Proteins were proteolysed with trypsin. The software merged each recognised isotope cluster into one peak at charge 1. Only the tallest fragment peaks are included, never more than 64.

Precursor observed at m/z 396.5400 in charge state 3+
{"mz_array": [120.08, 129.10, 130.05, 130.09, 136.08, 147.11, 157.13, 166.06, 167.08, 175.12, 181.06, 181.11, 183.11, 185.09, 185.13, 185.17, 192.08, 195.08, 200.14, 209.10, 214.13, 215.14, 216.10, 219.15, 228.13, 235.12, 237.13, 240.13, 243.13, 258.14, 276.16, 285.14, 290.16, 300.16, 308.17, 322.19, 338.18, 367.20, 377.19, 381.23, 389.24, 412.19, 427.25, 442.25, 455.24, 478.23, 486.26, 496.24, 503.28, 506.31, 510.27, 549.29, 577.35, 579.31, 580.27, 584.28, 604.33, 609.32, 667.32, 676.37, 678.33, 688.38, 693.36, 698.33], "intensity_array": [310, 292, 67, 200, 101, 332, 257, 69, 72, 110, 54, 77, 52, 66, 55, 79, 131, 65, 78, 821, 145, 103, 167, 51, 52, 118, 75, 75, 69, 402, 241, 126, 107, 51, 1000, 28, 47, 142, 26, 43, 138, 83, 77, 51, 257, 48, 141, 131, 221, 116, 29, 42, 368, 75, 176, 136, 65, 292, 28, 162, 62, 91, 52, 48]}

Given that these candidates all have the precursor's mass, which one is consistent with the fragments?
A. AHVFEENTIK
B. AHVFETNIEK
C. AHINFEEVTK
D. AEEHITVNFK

Candidate B: AHVFETNIEK. Ion matches (b and y): 7 for A, 10 for B, 3 for C and 2 for D.

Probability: 99%
Matched peaks:
y1+: 147.11
y2+: 276.16
y3+: 389.24
y4+: 503.28
y5+: 604.33
y6++: 367.20
b2+: 209.10
b3+: 308.17
b4+: 455.24
b5+: 584.28
y1-H2O+: 129.10
y1-NH3+: 130.09
y2-H2O+: 258.14
y4-NH3+: 486.26
b3-H2O+: 290.16
b6-H2O+: 667.32
a2+: 181.11
a4+: 427.25
internal NI-CO: 200.14
internal IE-CO: 215.14
internal TN: 216.10
internal NI: 228.13
internal HV: 237.13
internal IE: 243.13
imm F: 120.08